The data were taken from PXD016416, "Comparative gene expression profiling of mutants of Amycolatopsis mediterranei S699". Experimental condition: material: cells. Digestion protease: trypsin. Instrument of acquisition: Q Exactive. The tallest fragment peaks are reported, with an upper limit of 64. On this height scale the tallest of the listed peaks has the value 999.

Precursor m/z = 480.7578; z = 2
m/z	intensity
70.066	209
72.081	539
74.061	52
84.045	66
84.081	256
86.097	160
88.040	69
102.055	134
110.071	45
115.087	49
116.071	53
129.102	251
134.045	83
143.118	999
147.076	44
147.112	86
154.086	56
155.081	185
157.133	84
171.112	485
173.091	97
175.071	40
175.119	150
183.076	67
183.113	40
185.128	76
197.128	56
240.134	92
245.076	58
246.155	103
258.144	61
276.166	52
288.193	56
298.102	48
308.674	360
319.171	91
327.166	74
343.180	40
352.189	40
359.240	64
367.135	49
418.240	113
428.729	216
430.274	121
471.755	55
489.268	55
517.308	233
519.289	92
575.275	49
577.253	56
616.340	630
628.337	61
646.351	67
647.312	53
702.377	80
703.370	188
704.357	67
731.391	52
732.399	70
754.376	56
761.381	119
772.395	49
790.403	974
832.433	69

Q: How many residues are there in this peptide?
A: It has 10 residues.

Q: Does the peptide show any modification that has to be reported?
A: No, none.

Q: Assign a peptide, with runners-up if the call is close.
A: AVSSPTVSGR (confidence 99%)

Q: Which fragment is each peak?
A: 175.119 is y1 +R, 319.171 is y3 +SG, 418.240 is y4 +V, 519.289 is y5 +T, 616.340 is y6 +P, 308.674 is y6++, 703.370 is y7 +S, 352.189 is y7++, 790.403 is y8 +S, 171.112 is b2 +AV, 258.144 is b3 +S, 343.180 is y7-H2O++, 772.395 is y8-H2O, 240.134 is b3-H2O, 327.166 is b4-H2O, 143.118 is a2, 471.755 is precursor-H2O++, 147.076 is internal SS-CO, 175.071 is internal SS, 70.066 is P immonium, 72.081 is V immonium, 74.061 is T immonium

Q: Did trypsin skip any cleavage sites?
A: Zero missed sites.

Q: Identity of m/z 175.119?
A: The m/z 175.119 peak is y1, meaning the last residue (R), charge 1+.

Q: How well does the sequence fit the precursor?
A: Calculated m/z 480.7591 implies an error of -2.7 ppm.